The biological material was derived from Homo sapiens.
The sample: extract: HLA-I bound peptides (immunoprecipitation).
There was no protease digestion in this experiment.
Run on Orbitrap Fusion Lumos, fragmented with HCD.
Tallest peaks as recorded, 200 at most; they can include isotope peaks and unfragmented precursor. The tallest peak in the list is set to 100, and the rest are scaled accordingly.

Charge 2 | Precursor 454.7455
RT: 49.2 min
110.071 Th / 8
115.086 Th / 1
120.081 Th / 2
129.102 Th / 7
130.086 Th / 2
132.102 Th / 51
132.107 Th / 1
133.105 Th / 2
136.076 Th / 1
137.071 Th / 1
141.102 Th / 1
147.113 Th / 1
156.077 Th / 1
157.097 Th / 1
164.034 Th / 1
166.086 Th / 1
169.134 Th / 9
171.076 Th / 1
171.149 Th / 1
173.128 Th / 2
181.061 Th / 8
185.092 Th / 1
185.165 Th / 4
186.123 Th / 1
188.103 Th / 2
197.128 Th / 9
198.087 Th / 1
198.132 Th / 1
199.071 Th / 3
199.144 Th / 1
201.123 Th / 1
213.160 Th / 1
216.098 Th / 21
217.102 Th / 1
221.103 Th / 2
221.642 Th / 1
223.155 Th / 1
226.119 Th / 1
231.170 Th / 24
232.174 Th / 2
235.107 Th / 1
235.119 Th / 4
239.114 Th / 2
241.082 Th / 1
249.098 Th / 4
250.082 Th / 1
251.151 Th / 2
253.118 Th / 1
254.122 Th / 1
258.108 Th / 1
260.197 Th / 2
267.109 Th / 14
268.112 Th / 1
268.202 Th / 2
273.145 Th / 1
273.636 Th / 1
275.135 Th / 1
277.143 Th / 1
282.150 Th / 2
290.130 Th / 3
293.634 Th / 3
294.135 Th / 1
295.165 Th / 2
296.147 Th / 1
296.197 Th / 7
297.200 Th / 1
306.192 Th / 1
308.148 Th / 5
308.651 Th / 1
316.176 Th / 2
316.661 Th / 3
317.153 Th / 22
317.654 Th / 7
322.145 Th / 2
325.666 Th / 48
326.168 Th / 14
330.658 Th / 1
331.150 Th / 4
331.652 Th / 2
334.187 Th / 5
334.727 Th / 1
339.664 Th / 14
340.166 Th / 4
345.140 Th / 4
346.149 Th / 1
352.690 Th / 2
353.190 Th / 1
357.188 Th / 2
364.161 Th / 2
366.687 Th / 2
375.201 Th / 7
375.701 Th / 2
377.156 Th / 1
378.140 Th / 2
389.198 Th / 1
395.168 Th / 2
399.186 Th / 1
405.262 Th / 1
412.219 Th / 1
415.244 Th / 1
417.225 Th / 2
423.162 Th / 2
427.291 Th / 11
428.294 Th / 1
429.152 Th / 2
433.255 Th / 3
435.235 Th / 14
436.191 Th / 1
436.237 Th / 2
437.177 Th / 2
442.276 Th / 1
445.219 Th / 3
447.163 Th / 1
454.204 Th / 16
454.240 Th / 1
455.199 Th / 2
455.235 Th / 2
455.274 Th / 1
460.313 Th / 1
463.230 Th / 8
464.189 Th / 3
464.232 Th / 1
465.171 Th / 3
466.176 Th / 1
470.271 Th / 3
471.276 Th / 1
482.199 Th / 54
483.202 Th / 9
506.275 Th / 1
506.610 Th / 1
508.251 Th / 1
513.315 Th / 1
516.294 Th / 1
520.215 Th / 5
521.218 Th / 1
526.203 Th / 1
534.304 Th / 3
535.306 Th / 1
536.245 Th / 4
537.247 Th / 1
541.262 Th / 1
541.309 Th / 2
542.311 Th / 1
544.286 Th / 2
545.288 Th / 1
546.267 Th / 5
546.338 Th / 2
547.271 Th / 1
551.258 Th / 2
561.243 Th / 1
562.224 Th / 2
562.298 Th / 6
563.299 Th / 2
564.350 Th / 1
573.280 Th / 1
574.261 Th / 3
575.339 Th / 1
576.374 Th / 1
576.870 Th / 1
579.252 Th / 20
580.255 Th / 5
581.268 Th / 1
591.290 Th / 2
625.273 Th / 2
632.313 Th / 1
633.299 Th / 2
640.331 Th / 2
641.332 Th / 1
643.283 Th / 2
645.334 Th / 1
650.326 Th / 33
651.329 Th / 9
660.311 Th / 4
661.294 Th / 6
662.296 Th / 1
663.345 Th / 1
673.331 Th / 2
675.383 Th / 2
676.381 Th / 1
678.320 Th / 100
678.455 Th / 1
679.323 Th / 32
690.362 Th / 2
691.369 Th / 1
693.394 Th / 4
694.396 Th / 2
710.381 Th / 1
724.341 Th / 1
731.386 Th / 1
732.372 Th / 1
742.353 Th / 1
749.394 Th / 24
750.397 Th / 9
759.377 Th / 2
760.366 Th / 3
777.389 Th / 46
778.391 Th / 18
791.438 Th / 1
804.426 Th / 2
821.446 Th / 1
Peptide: SQEHPVVL, near certain
Mods: none | Explained intensity: 68% | Bond coverage: 7 of 7 | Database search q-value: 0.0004 | From protein: Carbamoyl-phosphate synthase [ammonia], mitochondrial (CPS1, P31327) | Protein positions: 1159-1166
Ions assigned:
110.071 Imm-H
132.102 y(1)
133.105 y(1) isotope
169.134 int. PV-CO
171.149 int. VV-CO
188.103 a(2)
197.128 int. PV
198.087 b(2)-H2O
198.132 int. PV isotope
199.071 b(2)-NH3
199.144 int. VV
213.160 y(2)-H2O
216.098 b(2)
217.102 b(2) isotope
231.170 y(2)
232.174 y(2) isotope
235.119 int. HP
239.114 int. EH-CO
249.098 int. EH-H2O
258.108 int. QE
267.109 int. EH
268.112 int. EH isotope
290.130 b(5)++
296.197 int. PVV
297.200 int. PVV isotope
330.658 b(6)-H2O++
331.150 b(6)-NH3++
331.652 b(6)-NH3++ isotope
334.187 int. HPV
339.664 b(6)++
340.166 b(6)++ isotope
345.140 b(3)
346.149 int. EHP-H2O
364.161 int. EHP
377.156 int. QEH-H2O
389.198 b(7)++
395.168 int. QEH
427.291 y(4)
428.294 y(4) isotope
433.255 int. HPVV
454.204 a(4)
463.230 int. EHPV
464.189 b(4)-H2O
464.232 int. EHPV isotope
465.171 b(4)-NH3
466.176 b(4)-NH3 isotope
482.199 b(4)
483.202 b(4) isotope
551.258 a(5)
561.243 b(5)-H2O
562.224 b(5)-NH3
564.350 y(5)
579.252 b(5)
580.255 b(5) isotope
650.326 a(6)
651.329 a(6) isotope
660.311 b(6)-H2O
661.294 b(6)-NH3
662.296 b(6)-NH3 isotope
675.383 y(6)-H2O
676.381 y(6)-H2O isotope
678.320 b(6)
679.323 b(6) isotope
693.394 y(6)
694.396 y(6) isotope
749.394 a(7)
750.397 a(7) isotope
759.377 b(7)-H2O
760.366 b(7)-NH3
777.389 b(7)
778.391 b(7) isotope
804.426 y(7)-NH3
821.446 y(7)